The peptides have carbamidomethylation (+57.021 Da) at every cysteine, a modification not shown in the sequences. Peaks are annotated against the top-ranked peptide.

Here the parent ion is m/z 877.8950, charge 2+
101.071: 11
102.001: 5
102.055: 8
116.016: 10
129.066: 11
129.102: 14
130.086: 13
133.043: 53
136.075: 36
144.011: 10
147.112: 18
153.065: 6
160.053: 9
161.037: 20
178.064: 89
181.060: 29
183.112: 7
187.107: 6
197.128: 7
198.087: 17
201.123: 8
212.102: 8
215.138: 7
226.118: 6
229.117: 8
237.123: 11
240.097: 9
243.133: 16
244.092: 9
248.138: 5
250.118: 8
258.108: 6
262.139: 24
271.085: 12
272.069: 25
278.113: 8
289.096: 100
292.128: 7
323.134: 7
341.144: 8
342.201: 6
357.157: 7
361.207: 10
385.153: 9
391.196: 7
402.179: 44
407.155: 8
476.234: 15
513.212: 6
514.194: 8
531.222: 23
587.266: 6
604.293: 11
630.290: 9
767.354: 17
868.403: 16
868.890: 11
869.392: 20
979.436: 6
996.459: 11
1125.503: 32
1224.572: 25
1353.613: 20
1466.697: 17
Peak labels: 101.071 -> immonium Q; 102.055 -> immonium E; 129.102 -> y1-H2O; 130.086 -> y1-NH3; 133.043 -> a1; 136.075 -> immonium Y; 147.112 -> y1; 201.123 -> int(EV-CO); 215.138 -> int(LE-CO); 229.117 -> int(EV); 240.097 -> int(EQ-H2O); 243.133 -> int(LE); 244.092 -> int(QD); 258.108 -> int(EQ); 262.139 -> y2; 271.085 -> b2-H2O; 272.069 -> b2-NH3; 289.096 -> b2; 292.128 -> int(YQ); 342.201 -> int(LEV); 361.207 -> y3; 385.153 -> b3-NH3; 402.179 -> b3; 407.155 -> int(YQD); 476.234 -> y4; 513.212 -> b4-H2O; 514.194 -> b4-NH3; 531.222 -> b4; 587.266 -> y5-NH3; 604.293 -> y5; 630.290 -> b5; 767.354 -> y6; 868.403 -> y7; 868.890 -> precursor-H2O^2+; 869.392 -> precursor-H2O^2+ isotope; 979.436 -> y8-NH3; 996.459 -> y8; 1125.503 -> y9; 1224.572 -> y10; 1353.613 -> y11; 1466.697 -> y12
Candidates, best first:
1. CQLEVEQTYQDVDK, confident
Formula: C73H115N19O29S; Calculated monoisotopic mass: 1753.7829 Da; Precursor mass error: -4.2 ppm; Matched intensity: 70%; Backbone bonds with an ion: 12 of 13; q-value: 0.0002; From protein: Alpha-1,4 glucan phosphorylase (bma-pygl-1, A0A0K0JKZ9); Neutral mass: 1753.775 Da

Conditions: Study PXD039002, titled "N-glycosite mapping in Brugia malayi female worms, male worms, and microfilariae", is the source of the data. Taxonomy: Brugia malayi. For digestion, trypsin was used. Instrument: Q Exactive; fragmentation: HCD.